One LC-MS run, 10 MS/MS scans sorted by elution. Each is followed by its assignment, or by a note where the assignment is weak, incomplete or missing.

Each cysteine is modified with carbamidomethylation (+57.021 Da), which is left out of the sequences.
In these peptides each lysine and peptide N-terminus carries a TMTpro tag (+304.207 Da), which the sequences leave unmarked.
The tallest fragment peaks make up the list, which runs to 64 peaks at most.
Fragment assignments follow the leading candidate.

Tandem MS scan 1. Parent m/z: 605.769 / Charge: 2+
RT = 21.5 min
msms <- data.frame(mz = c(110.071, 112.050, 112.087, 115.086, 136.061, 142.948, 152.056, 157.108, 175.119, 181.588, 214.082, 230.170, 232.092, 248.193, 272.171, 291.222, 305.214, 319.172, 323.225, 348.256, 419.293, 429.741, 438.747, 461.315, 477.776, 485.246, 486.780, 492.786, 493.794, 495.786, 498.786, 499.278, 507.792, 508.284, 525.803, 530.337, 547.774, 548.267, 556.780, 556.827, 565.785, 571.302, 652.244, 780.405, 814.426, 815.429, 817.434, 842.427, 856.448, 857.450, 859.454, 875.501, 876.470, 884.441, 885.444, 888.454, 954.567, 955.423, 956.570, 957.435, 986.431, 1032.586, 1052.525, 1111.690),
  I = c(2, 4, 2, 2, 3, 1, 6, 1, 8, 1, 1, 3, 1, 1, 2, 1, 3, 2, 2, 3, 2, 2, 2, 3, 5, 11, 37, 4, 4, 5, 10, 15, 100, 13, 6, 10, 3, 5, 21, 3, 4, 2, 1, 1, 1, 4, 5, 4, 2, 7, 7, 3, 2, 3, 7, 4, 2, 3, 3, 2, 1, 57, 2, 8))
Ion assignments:
- 556.780: precursor-H3PO4(2+)
- 485.246: y_5-H3PO4
- 530.337: b_2-H3PO4
- 175.119: y_1
- 461.315: b_1
- 305.214: cleaved tag
- 112.087: R-NH3 immonium
- 319.172: y_3
- 157.108: y_1-H2O
- 652.244: y_6-H3PO4
Best candidate: RS(ph)PS(ph)GSR
Estimated confidence: 85%
Could also be: something unlisted - 15%

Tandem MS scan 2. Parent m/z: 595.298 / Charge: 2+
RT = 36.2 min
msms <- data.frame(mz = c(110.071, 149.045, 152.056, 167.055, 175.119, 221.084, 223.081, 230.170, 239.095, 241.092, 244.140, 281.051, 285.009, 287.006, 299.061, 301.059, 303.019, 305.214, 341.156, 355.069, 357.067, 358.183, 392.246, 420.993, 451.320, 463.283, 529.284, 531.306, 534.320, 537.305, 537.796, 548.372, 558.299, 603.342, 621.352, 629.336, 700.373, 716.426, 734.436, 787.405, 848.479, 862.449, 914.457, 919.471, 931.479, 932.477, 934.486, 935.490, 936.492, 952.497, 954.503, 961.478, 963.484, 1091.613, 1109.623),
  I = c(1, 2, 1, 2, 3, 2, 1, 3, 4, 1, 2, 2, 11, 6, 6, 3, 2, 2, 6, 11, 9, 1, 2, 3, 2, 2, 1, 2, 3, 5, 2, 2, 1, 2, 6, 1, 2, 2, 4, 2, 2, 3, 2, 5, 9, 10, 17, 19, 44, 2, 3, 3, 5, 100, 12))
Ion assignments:
- 621.352: b_4
- 734.436: b_5
- 175.119: y_1
- 534.320: b_3
- 392.246: b_1
- 700.373: y_7-H3PO4
- 848.479: b_6
- 603.342: b_4-H2O
- 463.283: b_2
- 305.214: cleaved tag
- 716.426: b_5-H2O
- 244.140: y_2-H3PO4
- 358.183: y_3-H3PO4
- 558.299: y_5-H3PO4
- 629.336: y_6-H3PO4
Best candidate: SAASLNS(ph)R
Estimated confidence: 90%
Could also be: none found

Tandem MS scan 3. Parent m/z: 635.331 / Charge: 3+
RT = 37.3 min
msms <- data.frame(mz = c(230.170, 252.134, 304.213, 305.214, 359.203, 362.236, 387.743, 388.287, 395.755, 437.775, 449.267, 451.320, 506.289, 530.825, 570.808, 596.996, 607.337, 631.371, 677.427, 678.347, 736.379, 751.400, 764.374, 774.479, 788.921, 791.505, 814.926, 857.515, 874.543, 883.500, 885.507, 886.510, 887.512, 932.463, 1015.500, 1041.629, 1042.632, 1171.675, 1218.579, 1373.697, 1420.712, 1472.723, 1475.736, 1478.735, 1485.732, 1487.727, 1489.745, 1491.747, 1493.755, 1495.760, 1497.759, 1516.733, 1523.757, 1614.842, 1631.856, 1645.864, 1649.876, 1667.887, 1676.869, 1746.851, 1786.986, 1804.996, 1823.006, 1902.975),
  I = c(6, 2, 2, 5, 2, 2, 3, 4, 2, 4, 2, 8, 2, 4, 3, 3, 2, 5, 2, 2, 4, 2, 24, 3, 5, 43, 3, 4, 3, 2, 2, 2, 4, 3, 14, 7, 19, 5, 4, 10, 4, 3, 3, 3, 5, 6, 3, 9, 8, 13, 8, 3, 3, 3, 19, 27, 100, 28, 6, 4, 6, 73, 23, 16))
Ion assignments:
- 791.505: y_4
- 764.374: b_5
- 1042.632: y_7-H3PO4
- 1015.500: b_8-H3PO4
- 451.320: y_1
- 1171.675: y_8-H3PO4
- 305.214: cleaved tag
- 736.379: a_5
- 437.775: y_5-H3PO4(2+)
- 874.543: y_5-H3PO4
- 774.479: y_4-NH3
- 932.463: b_7
- 387.743: y_4-NH3(2+)
- 570.808: y_7(2+)
- 362.236: b_1
- 449.267: b_2
- 506.289: b_3
- 678.347: b_11-H3PO4(2+)
- 304.213: y_2(2+)
- 677.427: y_3-NH3
Best candidate: GSGEEPAT(ph)PSRK
Estimated confidence: 99%
Could also be: none found

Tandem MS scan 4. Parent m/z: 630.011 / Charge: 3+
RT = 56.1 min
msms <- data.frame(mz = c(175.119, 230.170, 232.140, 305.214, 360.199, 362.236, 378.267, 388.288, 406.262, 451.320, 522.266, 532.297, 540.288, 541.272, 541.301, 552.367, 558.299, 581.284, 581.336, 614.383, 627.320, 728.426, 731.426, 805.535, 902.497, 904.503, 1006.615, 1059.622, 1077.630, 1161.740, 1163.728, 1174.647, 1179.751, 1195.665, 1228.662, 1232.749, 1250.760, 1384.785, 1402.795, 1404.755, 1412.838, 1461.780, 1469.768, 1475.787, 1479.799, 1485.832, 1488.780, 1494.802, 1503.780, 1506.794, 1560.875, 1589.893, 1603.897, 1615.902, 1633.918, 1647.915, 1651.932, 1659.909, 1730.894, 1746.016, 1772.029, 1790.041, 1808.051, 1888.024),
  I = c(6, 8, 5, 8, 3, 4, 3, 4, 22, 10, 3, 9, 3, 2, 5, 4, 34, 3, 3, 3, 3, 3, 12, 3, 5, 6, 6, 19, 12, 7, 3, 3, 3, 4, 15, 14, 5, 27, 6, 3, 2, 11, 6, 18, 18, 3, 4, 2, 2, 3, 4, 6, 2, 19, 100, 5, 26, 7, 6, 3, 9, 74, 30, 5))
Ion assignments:
- 558.299: y_5
- 1384.785: y_10-H3PO4
- 406.262: b_1
- 1059.622: y_7-H3PO4
- 1232.749: b_6-H3PO4
- 731.426: b_4
- 305.214: cleaved tag
- 175.119: y_1
- 1888.024: precursor
- 232.140: y_2
- 360.199: y_3
- 1174.647: y_8-H3PO4
- 1163.728: b_5
- 378.267: a_1
- 627.320: y_6-H3PO4
- 540.288: y_5-H2O
- 541.272: y_5-NH3
Best candidate: TPLDKS(ph)PTQGR
Estimated confidence: 99%
Could also be: none found

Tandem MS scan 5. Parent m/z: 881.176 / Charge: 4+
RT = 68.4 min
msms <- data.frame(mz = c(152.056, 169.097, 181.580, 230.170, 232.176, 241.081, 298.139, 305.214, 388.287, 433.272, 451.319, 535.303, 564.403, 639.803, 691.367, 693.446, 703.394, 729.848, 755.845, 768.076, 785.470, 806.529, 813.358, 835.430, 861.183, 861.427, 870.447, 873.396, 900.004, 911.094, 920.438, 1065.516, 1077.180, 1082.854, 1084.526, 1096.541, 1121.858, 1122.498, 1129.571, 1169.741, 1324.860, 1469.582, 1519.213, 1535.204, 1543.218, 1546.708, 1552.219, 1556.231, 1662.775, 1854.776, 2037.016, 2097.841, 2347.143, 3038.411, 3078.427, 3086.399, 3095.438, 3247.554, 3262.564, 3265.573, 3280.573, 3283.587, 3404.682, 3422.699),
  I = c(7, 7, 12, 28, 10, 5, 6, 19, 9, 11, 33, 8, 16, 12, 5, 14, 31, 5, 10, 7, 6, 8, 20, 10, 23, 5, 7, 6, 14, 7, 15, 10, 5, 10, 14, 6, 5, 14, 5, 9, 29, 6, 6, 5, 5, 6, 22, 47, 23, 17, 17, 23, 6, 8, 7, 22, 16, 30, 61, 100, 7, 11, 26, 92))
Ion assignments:
- 451.319: y_1
- 813.358: b_12-H3PO4(2+)
- 305.214: cleaved tag
- 1854.776: b_14-H3PO4
- 564.403: y_2
- 920.438: b_6
- 1122.498: b_8
- 900.004: y_10(2+)
- 693.446: y_3
- 639.803: b_9(2+)
- 433.272: b_1
- 755.845: b_11-H3PO4(2+)
- 806.529: y_4
- 785.470: y_8(2+)
- 691.367: b_4
Best candidate: QNGSNDSDRYS(ph)DNDEDSKIELK
Estimated confidence: 98%
Could also be: none found

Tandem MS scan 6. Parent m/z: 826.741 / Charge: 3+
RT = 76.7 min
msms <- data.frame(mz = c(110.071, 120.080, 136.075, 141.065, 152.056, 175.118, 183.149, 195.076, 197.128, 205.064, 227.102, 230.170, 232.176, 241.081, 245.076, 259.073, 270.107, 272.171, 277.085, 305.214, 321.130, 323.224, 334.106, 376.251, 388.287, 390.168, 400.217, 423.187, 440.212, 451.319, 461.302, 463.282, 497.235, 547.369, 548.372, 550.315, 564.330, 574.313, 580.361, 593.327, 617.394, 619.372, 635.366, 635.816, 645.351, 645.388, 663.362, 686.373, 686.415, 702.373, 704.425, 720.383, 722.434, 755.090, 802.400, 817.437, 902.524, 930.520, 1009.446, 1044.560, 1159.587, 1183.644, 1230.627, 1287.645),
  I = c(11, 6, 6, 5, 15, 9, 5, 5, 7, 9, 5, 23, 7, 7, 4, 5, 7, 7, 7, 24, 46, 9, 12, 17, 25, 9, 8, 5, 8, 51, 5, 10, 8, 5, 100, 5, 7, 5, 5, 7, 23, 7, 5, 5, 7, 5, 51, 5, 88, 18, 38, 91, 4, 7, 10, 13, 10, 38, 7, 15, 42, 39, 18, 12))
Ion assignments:
- 548.372: y_2
- 720.383: b_5
- 451.319: y_1
- 663.362: b_4
- 1159.587: b_9
- 930.520: b_7
- 704.425: y_4-H3PO4
- 305.214: cleaved tag
- 617.394: y_3-H3PO4
- 1230.627: b_10
- 702.373: b_5-H2O
- 376.251: b_1
- 1044.560: b_8
- 817.437: b_6
- 1287.645: b_11
- 334.106: int(GM(ox)E)
- 463.282: b_2
- 802.400: y_4
- 902.524: a_7
- 205.064: int(GM(ox))
- 390.168: int(M(ox)EL)
- 440.212: int(PLND)
- 277.085: int(M(ox)E)
- 564.330: a_3
- 645.351: b_4-H2O
- 259.073: int(M(ox)E-H2O)
- 635.366: a_4
- 574.313: b_3-H2O
Best candidate: ASEAGPLNDAGM(ox)ELSS(ph)PK
Estimated confidence: 95%
Could also be: none found

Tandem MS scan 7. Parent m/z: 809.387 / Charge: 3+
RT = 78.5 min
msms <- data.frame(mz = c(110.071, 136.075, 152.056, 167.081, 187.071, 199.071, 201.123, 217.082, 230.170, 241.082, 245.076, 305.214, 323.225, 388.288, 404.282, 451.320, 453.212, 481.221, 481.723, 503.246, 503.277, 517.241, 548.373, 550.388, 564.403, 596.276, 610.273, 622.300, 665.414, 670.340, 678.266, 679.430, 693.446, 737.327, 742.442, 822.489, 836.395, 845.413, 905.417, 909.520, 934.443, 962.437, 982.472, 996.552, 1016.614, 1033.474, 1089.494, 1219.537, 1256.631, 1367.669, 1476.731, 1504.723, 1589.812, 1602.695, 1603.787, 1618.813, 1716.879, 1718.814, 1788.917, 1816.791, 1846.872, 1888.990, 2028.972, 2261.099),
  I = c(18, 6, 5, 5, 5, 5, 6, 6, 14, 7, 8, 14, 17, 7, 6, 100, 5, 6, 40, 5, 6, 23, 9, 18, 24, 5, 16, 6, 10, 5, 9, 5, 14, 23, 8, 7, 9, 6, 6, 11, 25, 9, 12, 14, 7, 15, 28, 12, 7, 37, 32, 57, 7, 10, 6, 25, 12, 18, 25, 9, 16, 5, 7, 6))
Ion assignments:
- 451.320: y_1
- 564.403: y_2
- 737.327: b_4
- 1033.474: b_8-H3PO4
- 305.214: cleaved tag
- 693.446: y_3
- 996.552: y_6
- 1219.537: b_10-H3PO4
- 909.520: y_5
- 836.395: b_5
- 962.437: b_7-H3PO4
- 822.489: y_4
- 622.300: b_3
- 905.417: b_6-H3PO4
- 845.413: y_13(2+)
Best candidate: SDDDVS(ph)GAGELSSEELK
Estimated confidence: 99%
Could also be: none found

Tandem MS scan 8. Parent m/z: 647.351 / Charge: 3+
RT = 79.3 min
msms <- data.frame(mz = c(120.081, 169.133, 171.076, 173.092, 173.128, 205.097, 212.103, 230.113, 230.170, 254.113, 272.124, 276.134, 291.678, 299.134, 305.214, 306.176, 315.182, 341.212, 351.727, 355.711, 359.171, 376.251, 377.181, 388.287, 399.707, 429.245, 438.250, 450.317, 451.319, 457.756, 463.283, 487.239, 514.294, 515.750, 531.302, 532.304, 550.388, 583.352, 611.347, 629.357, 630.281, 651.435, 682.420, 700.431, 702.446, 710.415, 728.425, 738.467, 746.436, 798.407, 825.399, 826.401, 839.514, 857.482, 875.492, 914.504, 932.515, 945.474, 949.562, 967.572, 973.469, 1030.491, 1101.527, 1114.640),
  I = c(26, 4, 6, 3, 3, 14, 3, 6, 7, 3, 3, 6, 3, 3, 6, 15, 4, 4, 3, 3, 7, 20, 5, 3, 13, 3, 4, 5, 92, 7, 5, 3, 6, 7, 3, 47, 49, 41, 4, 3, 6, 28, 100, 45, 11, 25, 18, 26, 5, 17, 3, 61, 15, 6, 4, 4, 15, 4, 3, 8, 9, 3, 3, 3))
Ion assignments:
- 451.319: y_1
- 826.401: b_5
- 550.388: y_2
- 532.304: b_3-H3PO4
- 651.435: y_3
- 738.467: y_4
- 120.081: F immonium
- 376.251: b_1
- 728.425: b_5-H3PO4
- 798.407: a_5
- 932.515: b_7-H3PO4
- 839.514: y_5
- 205.097: int(FG)
- 973.469: b_6
- 967.572: y_7
- 276.134: int(FGA)
- 230.113: int(GAT)
- 630.281: b_3
- 305.214: cleaved tag
- 377.181: int(FGAT)
- 463.283: b_2
- 875.492: b_6-H3PO4
- 945.474: a_6
- 629.357: b_4-H3PO4
- 949.562: y_7-H2O
- 173.092: int(AT)
- 1030.491: b_7
- 212.103: int(GAT-H2O)
- 1101.527: b_8
- 1114.640: y_8
Best candidate: ASS(ph)PVFGATSTVK
Estimated confidence: 99%
Could also be: none found

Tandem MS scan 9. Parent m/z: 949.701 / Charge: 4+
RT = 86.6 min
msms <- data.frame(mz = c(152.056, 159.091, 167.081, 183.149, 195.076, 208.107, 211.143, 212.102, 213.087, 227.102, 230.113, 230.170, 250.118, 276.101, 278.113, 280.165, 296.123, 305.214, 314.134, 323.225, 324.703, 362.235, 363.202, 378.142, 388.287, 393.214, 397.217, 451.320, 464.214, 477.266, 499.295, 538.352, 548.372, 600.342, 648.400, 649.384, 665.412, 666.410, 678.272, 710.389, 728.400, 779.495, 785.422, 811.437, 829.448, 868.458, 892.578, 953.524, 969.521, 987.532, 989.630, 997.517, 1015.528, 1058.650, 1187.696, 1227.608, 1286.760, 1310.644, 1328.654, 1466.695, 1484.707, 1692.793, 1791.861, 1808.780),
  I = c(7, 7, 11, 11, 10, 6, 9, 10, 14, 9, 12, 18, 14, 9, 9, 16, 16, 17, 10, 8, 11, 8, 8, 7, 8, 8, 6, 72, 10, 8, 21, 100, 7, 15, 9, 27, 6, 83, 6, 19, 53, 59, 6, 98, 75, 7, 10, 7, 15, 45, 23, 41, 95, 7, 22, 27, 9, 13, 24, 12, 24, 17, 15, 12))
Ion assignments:
- 538.352: y_2
- 811.437: b_5-H2O
- 1015.528: b_6
- 666.410: y_3
- 829.448: b_5
- 451.320: y_1
- 779.495: y_4
- 728.400: b_4
- 987.532: a_6
- 997.517: b_6-H2O
- 1227.608: b_8
- 649.384: y_3-NH3
- 1328.654: b_9
- 1484.707: b_11-H3PO4
- 989.630: y_6
- 1187.696: y_8-H3PO4
- 499.295: b_2
- 710.389: b_4-H2O
- 305.214: cleaved tag
- 296.123: int(PDT-H2O)
- 600.342: b_3
- 213.087: int(PD)
- 1310.644: b_9-H2O
- 230.113: int(TQ)
- 1808.780: b_13
- 183.149: int(PL-CO)
- 324.703: y_3-H2O(2+)
- 314.134: int(PDT)
- 892.578: y_5
- 212.102: int(TQ-H2O)
- 276.101: int(M(ox)Q)
- 227.102: int(PE)
- 211.143: int(PL)
- 648.400: y_3-H2O
- 1286.760: y_9-H3PO4
- 362.235: b_1
- 378.142: int(S(ph)PL)
- 1058.650: y_7-H3PO4
- 159.091: W immonium
Best candidate: GHTQTWPDTSS(ph)PEVM(ox)QTQVES(ph)PLLQSK
Estimated confidence: 80%
Could also be: GHTQTWPDTS(ph)SPEVM(ox)QTQVES(ph)PLLQSK - 20%

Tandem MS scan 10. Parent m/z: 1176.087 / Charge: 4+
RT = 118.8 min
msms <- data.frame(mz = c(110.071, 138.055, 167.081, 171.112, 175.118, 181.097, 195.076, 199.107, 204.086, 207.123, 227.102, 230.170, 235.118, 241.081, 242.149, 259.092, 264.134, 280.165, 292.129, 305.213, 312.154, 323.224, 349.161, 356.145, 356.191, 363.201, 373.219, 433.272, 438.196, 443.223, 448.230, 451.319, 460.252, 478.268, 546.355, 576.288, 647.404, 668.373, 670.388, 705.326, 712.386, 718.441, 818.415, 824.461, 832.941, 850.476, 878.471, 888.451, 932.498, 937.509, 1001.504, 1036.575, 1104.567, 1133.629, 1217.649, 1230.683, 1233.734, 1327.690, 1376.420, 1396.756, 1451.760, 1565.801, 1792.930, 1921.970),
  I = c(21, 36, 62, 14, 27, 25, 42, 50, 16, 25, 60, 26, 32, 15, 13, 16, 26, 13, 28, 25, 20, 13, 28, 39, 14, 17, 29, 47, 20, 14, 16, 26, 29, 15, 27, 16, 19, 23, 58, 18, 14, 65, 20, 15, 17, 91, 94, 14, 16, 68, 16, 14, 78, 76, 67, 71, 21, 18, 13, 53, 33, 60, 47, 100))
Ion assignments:
- 1921.970: b_14
- 878.471: b_5
- 850.476: a_5
- 1104.567: b_7
- 1133.629: y_11-CH4SO
- 1230.683: y_12-CH4SO
- 937.509: y_9-CH4SO
- 1217.649: b_8
- 718.441: b_4
- 1565.801: b_11
- 227.102: int(PE)
- 670.388: y_6
- 199.107: int(PT)
- 1792.930: b_13
- 433.272: b_1
- 356.145: int(PEE)
- 1451.760: b_10
- 235.118: int(PH)
- 373.219: y_3
- 460.252: y_4
- 349.161: int(PHN)
- 175.118: y_1
- 546.355: b_2
- 305.213: cleaved tag
- 181.097: int(PT-H2O)
- 207.123: int(PH-CO)
- 110.071: H immonium
- 647.404: b_3
- 705.326: int(PHNVQE)
- 832.941: b_12(2+)
- 259.092: int(EE)
- 1001.504: y_9
- 576.288: int(PHNVQ)
- 448.230: int(PHNV)
- 241.081: int(EE-H2O)
- 478.268: int(PPVSP)
- 1036.575: y_10-CH4SO
- 888.451: b_13-NH3(2+)
- 356.191: y_3-NH3
- 171.112: int(LG)
- 443.223: y_4-NH3
- 242.149: int(GLA)
Best candidate: QLTACPELPHNVQEILGLAQPEEPSSPS(ph)PPVSPM(ox)PLSPTR
Estimated confidence: 50%
Could also be: QLTACPELPHNVQEILGLAQPEEPSS(ph)PSPPVSPM(ox)PLSPTR - 25%; QLTACPELPHNVQEILGLAQPEEPSSPSPPVS(ph)PM(ox)PLSPTR - 10%; QLTACPELPHNVQEILGLAQPEEPS(ph)SPSPPVSPM(ox)PLSPTR - 5%

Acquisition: Sample: Mus musculus. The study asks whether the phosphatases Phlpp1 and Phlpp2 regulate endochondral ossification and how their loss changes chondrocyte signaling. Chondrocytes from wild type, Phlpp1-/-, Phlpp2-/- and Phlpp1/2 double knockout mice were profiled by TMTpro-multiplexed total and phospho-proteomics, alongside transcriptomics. Experimental condition: material: chondrocytes; extract: phosphopeptide enriched (Fe-NTA); fraction: 03. Protein cleavage by trypsin. Spectrometer: Orbitrap Fusion Lumos.